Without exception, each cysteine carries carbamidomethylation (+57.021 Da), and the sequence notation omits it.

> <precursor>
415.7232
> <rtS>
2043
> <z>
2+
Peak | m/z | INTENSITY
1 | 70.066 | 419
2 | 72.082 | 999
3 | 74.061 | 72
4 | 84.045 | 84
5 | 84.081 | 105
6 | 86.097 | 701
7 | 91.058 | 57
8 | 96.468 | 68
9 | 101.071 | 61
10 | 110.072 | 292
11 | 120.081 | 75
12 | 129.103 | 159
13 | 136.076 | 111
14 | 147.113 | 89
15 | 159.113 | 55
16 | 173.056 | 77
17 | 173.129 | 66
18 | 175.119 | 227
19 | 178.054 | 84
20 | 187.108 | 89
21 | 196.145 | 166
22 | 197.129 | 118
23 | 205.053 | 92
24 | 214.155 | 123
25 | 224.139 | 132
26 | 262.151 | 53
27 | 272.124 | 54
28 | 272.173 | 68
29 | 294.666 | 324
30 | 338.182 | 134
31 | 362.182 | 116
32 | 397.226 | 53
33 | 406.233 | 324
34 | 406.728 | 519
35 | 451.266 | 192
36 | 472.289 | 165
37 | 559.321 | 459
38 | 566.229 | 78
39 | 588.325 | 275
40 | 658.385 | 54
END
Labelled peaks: y1 +R (175.119), y2 +P (272.173), y4 +SL (472.289), y5 +S (559.321), y6 +V (658.385), b2 +GD (173.056), b3 +V (272.124), internal VS-CO (159.113), internal VS (187.108), Imm-P (70.066), Imm-V (72.082), Imm-L/I (86.097)
Best hit: GDVSSLPR
Confidence: almost certain, 99%
Mods: none
Chemical formula: C34H59N11O13
Precursor error: +3.0 ppm
Share of listed intensity explained: 46%
Cleavages seen: 5 of 7
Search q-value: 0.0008
From protein: ubiquitinyl hydrolase 1 (WBGene00113286, A0A2A6BG66)
Taxon: Pristionchus pacificus
Neutral mass: 829.432 Da

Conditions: The study's record names Caenorhabditis briggsae and Pristionchus pacificus. Sample conditions: material: whole animals (gravid adults); genotype: wild type; treatment: IgG control (rabbit IgG); time: adult; extract: immunoprecipitation. The proteins had been digested by trypsin. Run on Q Exactive Plus, fragmented with HCD.